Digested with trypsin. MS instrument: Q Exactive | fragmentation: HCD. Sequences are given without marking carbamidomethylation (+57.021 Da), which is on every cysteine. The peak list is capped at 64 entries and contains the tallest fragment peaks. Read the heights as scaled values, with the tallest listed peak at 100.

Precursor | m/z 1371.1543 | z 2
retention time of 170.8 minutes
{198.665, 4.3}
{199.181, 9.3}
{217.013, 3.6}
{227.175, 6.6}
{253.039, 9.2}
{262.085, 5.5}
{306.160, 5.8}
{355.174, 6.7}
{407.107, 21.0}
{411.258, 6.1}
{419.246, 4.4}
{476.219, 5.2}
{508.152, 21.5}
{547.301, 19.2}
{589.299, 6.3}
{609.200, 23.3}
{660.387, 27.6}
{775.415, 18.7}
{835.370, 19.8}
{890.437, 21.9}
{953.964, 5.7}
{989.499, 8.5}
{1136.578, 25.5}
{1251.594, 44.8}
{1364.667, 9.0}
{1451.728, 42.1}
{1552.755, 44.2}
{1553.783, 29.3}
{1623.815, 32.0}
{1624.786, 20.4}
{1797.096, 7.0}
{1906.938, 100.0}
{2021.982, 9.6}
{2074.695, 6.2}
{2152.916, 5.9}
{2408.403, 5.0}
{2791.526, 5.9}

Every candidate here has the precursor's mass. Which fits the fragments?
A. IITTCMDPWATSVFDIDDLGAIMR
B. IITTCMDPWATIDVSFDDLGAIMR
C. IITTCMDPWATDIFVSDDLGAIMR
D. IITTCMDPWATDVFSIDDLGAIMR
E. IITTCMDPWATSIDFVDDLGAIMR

Which one? E, IITTCMDPWATSIDFVDDLGAIMR.

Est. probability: 0.99
Identified fragments: 199.18 is a2 | 227.18 is b2 | 262.09 is TC internal | 306.16 is y2 | 355.17 is PWA internal | 407.11 is CMD internal | 411.26 is b4-H2O | 419.25 is y3 | 476.22 is ITTC internal | 508.15 is TCMD internal | 547.30 is y5 | 589.30 is b5 | 660.39 is y6 | 775.42 is y7 | 835.37 is b7 | 890.44 is y8 | 953.96 is y17^2 | 989.50 is y9 | 1136.58 is y10 | 1251.59 is y11 | 1364.67 is y12 | 1451.73 is y13 | 1552.76 is y14 | 1623.82 is y15 | 1906.94 is y17 | 2021.98 is y18